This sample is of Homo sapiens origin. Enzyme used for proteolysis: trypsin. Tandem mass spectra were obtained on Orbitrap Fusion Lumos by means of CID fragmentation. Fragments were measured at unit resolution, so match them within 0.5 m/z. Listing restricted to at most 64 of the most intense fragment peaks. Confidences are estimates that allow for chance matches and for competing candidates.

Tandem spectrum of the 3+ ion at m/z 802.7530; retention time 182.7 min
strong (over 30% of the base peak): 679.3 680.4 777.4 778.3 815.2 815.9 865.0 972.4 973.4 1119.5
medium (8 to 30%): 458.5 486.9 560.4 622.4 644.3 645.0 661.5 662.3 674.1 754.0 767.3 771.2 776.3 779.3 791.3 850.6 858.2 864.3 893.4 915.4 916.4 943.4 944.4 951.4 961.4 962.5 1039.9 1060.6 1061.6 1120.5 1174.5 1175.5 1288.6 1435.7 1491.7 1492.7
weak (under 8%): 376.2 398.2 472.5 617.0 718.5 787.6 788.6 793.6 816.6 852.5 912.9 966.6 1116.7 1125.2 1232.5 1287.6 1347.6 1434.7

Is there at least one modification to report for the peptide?
Reportable modification: yes; a TMT 6/10/11-plex tag on the N-terminus.

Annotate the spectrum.
| m/z | ion |
|---|---|
| 622.4 | y6 |
| 679.3 | y7 +G |
| 778.3 | y8 +V |
| 915.4 | y9 +H |
| 458.5 | y9++ |
| 972.4 | y10 +G |
| 486.9 | y10++ |
| 1119.5 | y11 +F |
| 560.4 | y11++ |
| 1232.5 | y12 +L |
| 617.0 | y12++ |
| 674.1 | y13++ +N |
| 767.3 | y15++ +SV |
| 815.9 | y16++ +P |
| 1039.9 | y19++ +FWD |
| 662.3 | b3 +[+229.1629]-VFW |
| 777.4 | b4 +D |
| 961.4 | b6 +PS |
| 1060.6 | b7 +V |
| 1174.5 | b8 +N |
| 1287.6 | b9 +L |
| 1434.7 | b10 +F |
| 1491.7 | b11 +G |
| 893.4 | b14++ +HVG |
| 1116.7 | b19++ |
| 943.4 | b6-H2O |
| 680.4 | y7 isotope |
| 779.3 | y8 isotope |
| 1120.5 | y11 isotope |

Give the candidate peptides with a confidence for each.
1. [+229.1629]-VFWDPSVNLFGHVGSTTASR, probability 99%

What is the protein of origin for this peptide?
Lysine-specific histone demethylase 1A (KDM1A, O60341), residues 669 to 688.

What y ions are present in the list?
y6, y7, y8, y9, y10, y11, y12, y13, y15, y16 and y19.